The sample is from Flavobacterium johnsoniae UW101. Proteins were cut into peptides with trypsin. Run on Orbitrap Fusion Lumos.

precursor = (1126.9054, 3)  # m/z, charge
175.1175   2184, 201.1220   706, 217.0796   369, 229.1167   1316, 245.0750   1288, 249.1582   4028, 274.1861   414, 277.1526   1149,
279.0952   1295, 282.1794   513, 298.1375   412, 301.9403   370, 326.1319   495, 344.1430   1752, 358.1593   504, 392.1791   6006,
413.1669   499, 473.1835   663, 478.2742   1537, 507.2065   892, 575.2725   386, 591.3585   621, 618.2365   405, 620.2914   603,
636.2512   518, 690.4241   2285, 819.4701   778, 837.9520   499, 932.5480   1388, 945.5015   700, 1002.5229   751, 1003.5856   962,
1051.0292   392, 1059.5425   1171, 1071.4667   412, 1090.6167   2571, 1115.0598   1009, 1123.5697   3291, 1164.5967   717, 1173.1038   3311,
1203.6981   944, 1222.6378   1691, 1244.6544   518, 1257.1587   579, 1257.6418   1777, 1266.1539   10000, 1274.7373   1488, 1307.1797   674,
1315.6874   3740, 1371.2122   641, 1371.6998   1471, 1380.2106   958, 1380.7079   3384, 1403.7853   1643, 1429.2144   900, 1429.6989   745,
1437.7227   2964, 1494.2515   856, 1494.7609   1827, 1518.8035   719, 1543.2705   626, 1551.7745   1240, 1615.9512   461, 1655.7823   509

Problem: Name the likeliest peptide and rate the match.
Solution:
  LYDLDEVSVVQNNTNRDEALSALEVLGFVR (confidence 0.99)

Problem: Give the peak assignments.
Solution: 175.1175 [y1], 274.1861 [y2], 478.2742 [y4], 591.3585 [y5], 690.4241 [y6], 819.4701 [y7], 932.5480 [y8], 1003.5856 [y9], 1090.6167 [y10], 1203.6981 [y11], 1274.7373 [y12], 1403.7853 [y13], 1518.8035 [y14], 837.9520 [y15++], 945.5015 [y17++], 1002.5229 [y18++], 1059.5425 [y19++], 1123.5697 [y20++], 1173.1038 [y21++], 1222.6378 [y22++], 1266.1539 [y23++], 1315.6874 [y24++], 1380.2106 [y25++], 1437.7227 [y26++], 1494.2515 [y27++], 1551.7745 [y28++], 277.1526 [b2], 392.1791 [b3], 620.2914 [b5], 1051.0292 [y19-NH3++], 1115.0598 [y20-NH3++], 1164.5967 [y21-NH3++], 1257.1587 [y23-H2O++], 1257.6418 [y23-NH3++], 1307.1797 [y24-NH3++], 1371.2122 [y25-H2O++], 1371.6998 [y25-NH3++], 1429.2144 [y26-NH3++], 1543.2705 [y28-NH3++], 249.1582 [a2], 201.1220 [LS internal], 217.0796 [DE-CO internal], 229.1167 [DL internal], 245.0750 [DE internal], 279.0952 [YD internal], 344.1430 [DLD internal], 358.1593 [LDE internal], 473.1835 [DLDE internal], 507.2065 [YDLD internal], 1494.7609 [y27++ M+1]

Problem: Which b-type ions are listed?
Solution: b2, b3 and b5.

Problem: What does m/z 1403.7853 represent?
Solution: m/z: 1403.7853 | Ion: y13 | Description: the last 13 residues (EALSALEVLGFVR), charge 1+